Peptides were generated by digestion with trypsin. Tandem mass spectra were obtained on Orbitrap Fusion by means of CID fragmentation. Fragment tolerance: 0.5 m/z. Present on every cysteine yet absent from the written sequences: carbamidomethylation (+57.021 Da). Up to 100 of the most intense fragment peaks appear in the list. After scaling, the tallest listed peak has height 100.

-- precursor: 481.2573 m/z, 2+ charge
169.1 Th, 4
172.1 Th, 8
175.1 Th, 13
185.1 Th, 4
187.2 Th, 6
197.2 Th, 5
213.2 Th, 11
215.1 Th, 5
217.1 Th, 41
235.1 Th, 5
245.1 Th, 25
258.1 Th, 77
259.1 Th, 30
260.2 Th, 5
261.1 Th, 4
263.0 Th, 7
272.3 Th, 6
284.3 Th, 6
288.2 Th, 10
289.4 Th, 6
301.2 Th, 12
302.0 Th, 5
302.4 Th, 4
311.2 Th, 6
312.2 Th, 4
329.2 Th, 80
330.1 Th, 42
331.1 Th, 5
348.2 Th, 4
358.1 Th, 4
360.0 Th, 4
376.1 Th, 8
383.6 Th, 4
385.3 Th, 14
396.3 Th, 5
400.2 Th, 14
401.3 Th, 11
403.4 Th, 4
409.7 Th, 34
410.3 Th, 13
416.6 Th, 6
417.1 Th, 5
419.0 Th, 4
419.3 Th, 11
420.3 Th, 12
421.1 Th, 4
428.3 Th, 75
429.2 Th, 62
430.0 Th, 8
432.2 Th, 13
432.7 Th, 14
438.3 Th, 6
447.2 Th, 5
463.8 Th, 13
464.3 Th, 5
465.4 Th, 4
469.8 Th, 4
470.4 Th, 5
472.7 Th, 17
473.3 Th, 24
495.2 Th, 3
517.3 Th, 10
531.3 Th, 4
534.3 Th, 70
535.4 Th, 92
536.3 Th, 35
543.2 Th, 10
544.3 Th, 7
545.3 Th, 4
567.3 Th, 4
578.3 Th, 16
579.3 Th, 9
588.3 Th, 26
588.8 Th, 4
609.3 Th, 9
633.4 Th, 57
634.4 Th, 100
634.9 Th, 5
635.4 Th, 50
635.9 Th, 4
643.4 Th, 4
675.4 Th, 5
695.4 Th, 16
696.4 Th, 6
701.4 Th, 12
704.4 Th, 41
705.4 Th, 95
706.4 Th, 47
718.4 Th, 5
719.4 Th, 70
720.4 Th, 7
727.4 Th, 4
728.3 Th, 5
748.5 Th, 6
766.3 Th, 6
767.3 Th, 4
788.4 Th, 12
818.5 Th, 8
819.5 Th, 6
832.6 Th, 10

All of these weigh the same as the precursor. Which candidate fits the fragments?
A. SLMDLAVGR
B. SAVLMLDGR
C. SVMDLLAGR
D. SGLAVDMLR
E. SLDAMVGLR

Answer: D
Matched fragment ions of the b and y series: 4 for A, 3 for B, 4 for C, 11 for D and 2 for E.

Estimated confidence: 99%
Interpreted peaks: y1 +R = 175.1 | y2 +L = 288.2 | y3 +M = 419.3 | y4 +D = 534.3 | y5 +V = 633.4 | y6 +A = 704.4 | y7²⁺ +L = 409.7 | b3 +SGL = 258.1 | b4 +A = 329.2 | b5 +V = 428.3 | b6 +D = 543.2 | y4-NH3 = 517.3 | b4-H2O = 311.2 | b5-H2O = 410.3